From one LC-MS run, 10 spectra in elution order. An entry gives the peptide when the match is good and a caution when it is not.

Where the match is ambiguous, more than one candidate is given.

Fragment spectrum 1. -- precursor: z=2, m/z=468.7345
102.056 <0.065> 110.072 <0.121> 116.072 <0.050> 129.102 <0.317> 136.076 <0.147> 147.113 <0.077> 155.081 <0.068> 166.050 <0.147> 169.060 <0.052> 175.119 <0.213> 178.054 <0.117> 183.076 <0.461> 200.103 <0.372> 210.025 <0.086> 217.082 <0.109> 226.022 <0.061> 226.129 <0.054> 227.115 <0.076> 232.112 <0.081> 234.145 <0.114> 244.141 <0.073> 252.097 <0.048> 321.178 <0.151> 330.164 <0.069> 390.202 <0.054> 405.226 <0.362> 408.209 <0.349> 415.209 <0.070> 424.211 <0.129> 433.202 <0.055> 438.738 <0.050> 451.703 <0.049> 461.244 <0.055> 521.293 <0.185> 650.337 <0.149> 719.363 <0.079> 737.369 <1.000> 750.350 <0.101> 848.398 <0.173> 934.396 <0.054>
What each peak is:
- y1, 147.11
- y2, 234.15
- y3, 321.18
- y4, 408.21
- y5, 521.29
- y6, 650.34
- y7, 737.37
- b2, 200.10
- y1-H2O, 129.10
- y4-H2O, 390.20
- y7-H2O, 719.36
- y8-NH3, 848.40
- y8-H2O++, 424.21
- b2-NH3, 183.08
- internal-SE, 217.08
- internal-SEI, 330.16
- immonium E, 102.06
Best candidate: AQSEISSSK (99%)
Precursor neutral mass: 935.454 Da

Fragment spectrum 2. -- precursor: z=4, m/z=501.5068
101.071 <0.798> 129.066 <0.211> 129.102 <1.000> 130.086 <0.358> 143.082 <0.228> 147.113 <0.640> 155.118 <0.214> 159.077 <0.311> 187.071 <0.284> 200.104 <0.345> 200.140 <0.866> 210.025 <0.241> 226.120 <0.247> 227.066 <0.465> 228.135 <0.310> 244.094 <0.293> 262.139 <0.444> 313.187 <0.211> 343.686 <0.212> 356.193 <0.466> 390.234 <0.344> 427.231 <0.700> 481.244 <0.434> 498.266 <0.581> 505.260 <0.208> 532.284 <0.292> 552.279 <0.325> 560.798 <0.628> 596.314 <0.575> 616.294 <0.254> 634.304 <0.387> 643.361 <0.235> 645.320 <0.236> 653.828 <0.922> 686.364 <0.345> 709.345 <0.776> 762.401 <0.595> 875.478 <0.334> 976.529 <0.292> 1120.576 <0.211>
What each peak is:
- y1, 147.11
- y2, 262.14
- y3, 390.23
- y4, 505.26
- y5, 634.30
- y6, 762.40
- y7, 875.48
- y8, 976.53
- y9++, 532.28
- y10, 1120.58
- y10++, 560.80
- y11++, 596.31
- y12++, 653.83
- b2, 228.14
- b3, 356.19
- b4, 427.23
- b5, 498.27
- y1-H2O, 129.10
- y1-NH3, 130.09
- y5-H2O, 616.29
- y12-NH3++, 645.32
- y13-NH3++, 709.35
- b5-NH3, 481.24
- b6-NH3, 552.28
- a2, 200.14
- internal-AG, 129.07
- internal-AA, 143.08
- internal-DA-CO, 159.08
- internal-DA, 187.07
- internal-QA, 200.10
- internal-QD, 244.09
- internal-LQA, 313.19
- immonium Q, 101.07
Best candidate: NLQAAAQDAGSTIKEDKDK (99%)
Precursor neutral mass: 2001.998 Da

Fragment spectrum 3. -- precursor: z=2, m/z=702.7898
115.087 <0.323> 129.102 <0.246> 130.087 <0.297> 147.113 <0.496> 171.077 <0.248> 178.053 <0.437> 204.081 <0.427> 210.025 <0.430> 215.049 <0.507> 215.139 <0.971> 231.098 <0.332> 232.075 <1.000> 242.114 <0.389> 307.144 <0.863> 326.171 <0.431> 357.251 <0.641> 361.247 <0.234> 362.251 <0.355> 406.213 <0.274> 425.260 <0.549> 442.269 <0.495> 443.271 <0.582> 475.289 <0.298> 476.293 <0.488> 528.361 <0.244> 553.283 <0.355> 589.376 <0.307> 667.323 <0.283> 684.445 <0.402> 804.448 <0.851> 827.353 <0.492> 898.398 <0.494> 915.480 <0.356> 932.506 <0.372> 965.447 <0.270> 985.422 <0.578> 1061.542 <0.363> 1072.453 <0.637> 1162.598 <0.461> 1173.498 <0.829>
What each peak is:
- y1, 147.11
- y2, 307.14
- y3, 406.21
- y4, 553.28
- y5, 667.32
- y6, 827.35
- y7, 898.40
- y8, 985.42
- y9, 1072.45
- y10, 1173.50
- b2, 232.08
- y1-H2O, 129.10
- y1-NH3, 130.09
- a2, 204.08
Best candidate: AC(+57.02)TSSAC(+57.02)NFVC(+57.02)K (99%)
Precursor neutral mass: 1403.565 Da

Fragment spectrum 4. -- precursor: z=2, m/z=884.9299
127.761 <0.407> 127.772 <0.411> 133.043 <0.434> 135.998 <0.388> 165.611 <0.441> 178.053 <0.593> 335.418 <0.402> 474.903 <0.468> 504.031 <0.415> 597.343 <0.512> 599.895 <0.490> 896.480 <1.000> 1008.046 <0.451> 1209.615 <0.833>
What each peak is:
- y5, 597.34
- y8, 896.48
- y11, 1209.62
- immonium C(cam), 133.04
Best candidate: ALC(+57.02)TNPTDPTTPQQPK (60%)
Precursor neutral mass: 1767.845 Da

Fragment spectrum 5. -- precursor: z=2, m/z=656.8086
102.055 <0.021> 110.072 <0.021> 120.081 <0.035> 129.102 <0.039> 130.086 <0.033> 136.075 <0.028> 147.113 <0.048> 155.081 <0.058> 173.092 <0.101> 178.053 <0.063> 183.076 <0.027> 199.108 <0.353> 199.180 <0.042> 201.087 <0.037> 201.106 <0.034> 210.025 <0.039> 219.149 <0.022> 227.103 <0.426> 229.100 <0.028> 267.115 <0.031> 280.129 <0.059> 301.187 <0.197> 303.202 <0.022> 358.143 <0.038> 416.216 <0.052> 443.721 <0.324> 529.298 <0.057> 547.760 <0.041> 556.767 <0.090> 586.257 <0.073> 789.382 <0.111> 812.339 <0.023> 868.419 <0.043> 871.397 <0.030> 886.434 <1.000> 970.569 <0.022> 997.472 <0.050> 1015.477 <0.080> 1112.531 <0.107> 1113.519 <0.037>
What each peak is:
- y1, 147.11
- y3, 301.19
- y4, 416.22
- y5, 529.30
- y7, 789.38
- y8, 886.43
- y8++, 443.72
- y9, 1015.48
- y10, 1112.53
- y10++, 556.77
- b2, 201.09
- y1-H2O, 129.10
- y1-NH3, 130.09
- y8-H2O, 868.42
- y9-H2O, 997.47
- y10-H2O++, 547.76
- b2-H2O, 183.08
- b3-H2O, 280.13
- a1, 102.06
- a2, 173.09
- internal-GP, 155.08
- internal-PE-CO, 199.11
- internal-PM-CO, 201.11
- internal-PE, 227.10
- internal-PM, 229.10
- internal-EPM, 358.14
- internal-PMELD, 586.26
Best candidate: EAPEPMELDGPK (99%)
Precursor neutral mass: 1311.603 Da

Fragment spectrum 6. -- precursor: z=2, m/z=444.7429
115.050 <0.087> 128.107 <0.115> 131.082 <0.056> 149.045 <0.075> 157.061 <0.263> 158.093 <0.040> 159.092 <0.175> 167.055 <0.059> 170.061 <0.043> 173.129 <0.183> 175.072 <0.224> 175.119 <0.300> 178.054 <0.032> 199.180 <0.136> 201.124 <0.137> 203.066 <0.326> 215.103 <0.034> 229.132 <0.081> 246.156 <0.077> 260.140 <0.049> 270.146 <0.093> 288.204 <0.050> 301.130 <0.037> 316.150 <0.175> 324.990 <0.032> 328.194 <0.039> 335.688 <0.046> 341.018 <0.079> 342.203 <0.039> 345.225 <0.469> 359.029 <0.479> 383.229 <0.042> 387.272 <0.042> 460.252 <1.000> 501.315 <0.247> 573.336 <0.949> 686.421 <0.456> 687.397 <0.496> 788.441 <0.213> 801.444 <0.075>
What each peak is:
- y1, 175.12
- y2, 246.16
- y3, 345.23
- y4, 460.25
- y5, 573.34
- y6, 686.42
- y7, 801.44
- b2, 203.07
- b3, 316.15
- y1-NH3, 158.09
- y2-NH3, 229.13
- y3-NH3, 328.19
- a2, 175.07
- internal-DV, 215.10
- internal-DLL, 342.20
Best candidate: SDLLDVAR (99%)
Precursor neutral mass: 887.471 Da

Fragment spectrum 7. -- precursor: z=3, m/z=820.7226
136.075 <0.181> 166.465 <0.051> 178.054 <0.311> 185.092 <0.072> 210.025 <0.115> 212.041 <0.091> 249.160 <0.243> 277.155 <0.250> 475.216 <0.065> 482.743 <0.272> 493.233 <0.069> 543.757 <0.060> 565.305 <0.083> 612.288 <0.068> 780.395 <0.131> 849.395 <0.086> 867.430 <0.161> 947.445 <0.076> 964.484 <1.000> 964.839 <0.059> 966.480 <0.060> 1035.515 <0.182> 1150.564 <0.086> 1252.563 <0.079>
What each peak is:
- y4, 565.31
- y6, 780.40
- y7, 867.43
- y8, 964.48
- y8++, 482.74
- y9, 1035.52
- y10, 1150.56
- b2, 277.16
- b4, 493.23
- b8, 849.40
- y8-NH3, 947.45
- b4-H2O, 475.22
- a2, 249.16
- internal-PS, 185.09
- immonium Y, 136.08
Best candidate: IYTDPTTGATTSTDAPSTNYLNR (90%)
Precursor neutral mass: 2459.146 Da

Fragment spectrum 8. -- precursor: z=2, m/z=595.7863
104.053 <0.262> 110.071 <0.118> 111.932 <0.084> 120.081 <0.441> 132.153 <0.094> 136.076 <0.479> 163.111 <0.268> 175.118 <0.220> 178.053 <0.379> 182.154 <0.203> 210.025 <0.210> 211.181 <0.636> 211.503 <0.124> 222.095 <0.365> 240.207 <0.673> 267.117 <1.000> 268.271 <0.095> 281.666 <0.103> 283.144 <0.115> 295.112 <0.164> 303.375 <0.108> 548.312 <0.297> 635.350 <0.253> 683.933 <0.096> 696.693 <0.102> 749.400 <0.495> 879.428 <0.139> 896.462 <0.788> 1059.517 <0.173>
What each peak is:
- y1, 175.12
- y4, 548.31
- y5, 635.35
- y6, 749.40
- y7, 896.46
- y8, 1059.52
- b2, 295.11
- y7-NH3, 879.43
- a2, 267.12
- immonium M, 104.05
- immonium F, 120.08
- immonium Y, 136.08
Best candidate: MYFNSPYLR (99%)
Precursor neutral mass: 1189.558 Da

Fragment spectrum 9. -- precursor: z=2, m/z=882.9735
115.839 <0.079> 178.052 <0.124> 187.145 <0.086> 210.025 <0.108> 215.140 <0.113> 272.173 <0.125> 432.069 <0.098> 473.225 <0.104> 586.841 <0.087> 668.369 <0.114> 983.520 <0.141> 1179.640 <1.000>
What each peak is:
- y2, 272.17
- y6, 668.37
- y9, 983.52
- y11, 1179.64
- b2, 215.14
- b4, 473.23
- a2, 187.15
Best candidate: TLEELPVSVEPVAEPR (90%)
Precursor neutral mass: 1763.932 Da

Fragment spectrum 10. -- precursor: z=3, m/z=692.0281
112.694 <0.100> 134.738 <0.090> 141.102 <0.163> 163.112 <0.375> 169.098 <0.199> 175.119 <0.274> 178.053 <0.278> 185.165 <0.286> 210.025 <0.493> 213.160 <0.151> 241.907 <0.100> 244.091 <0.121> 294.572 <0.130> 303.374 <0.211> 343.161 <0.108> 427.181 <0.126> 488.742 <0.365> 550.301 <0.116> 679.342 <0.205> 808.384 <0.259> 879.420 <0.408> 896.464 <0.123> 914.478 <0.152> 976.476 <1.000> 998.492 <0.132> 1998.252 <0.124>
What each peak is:
- y1, 175.12
- y4, 550.30
- y5, 679.34
- y6, 808.38
- y7, 879.42
- y8, 976.48
- y8++, 488.74
- b2, 213.16
- b8, 914.48
- a2, 185.17
- internal-AP-CO, 141.10
- internal-AP, 169.10
- internal-PAEE, 427.18
Best candidate: VLEDKELSLAPAEELFDR (90%)
Precursor neutral mass: 2073.062 Da

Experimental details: The protease here was trypsin. Acquisition details: instrument Q Exactive, fragmentation HCD.